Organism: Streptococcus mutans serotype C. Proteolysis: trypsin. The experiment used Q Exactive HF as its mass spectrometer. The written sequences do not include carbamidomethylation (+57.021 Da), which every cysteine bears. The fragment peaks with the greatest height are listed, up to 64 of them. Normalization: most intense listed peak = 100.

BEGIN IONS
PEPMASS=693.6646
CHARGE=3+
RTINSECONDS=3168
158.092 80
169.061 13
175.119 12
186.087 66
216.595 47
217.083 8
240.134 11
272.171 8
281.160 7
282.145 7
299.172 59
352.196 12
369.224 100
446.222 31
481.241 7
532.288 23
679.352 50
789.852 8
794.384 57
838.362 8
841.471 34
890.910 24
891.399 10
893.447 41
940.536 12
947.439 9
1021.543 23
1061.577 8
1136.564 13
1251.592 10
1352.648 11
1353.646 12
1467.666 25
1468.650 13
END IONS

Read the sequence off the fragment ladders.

The precursor, m/z 693.6646 with charge state 3+, has neutral mass 2077.972 Da.

y-ion series, C-terminus onward, starting at 19.018 (water plus a proton):
y1 175.119: +156.101 = R
y2 272.171: +97.052 = P
y3 369.224: +97.053 = P
y4 532.288: +163.064 = Y
y5 679.352: +147.064 = F
y6 794.384: +115.032 = D
y7 893.447: +99.063 = V
y8 1021.543: +128.096 = K
y9 1136.564: +115.021 = D
y10 1251.592: +115.028 = D
y11 1352.648: +101.056 = T
y12 1467.666: +115.018 = D
Going from the last y ion to the whole peptide (MH+): 611.31 = a gap (residues unknown)

Beginning at a proton (1.007), read the b ions from the N-terminus:
b2 186.087: +185.080 = possibly A + N, or G + Q (order not shown)
b3 299.172: +113.085 = L/I

Across the two ladders, b 299.172 to the complement of y 1467.666: 313.15 = a gap (residues unknown)

These singly charged ions give only part of the sequence: <185.080>L<313.15>DTDDKVDFYPPR. Any L could be I.

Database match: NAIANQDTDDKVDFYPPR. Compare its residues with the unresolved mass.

185.080 = NA (calculated 185.080)
313.15 = ANQ (calculated 313.139)
Calculated mass 2077.970 Da; observed 2077.972 Da.

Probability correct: 99%
Labelled peaks:
158.092 a2
169.061 b2-NH3
175.119 y1
186.087 b2
217.083 internal DT
272.171 y2
281.160 b3-H2O
282.145 b3-NH3
299.172 b3
352.196 b4-H2O
369.224 y3
532.288 y4
679.352 y5
789.852 y13-NH3++
794.384 y6
890.910 y15++
893.447 y7
947.439 y16++
1021.543 y8
1136.564 y9
1251.592 y10
1352.648 y11
1353.646 y11 M+1
1467.666 y12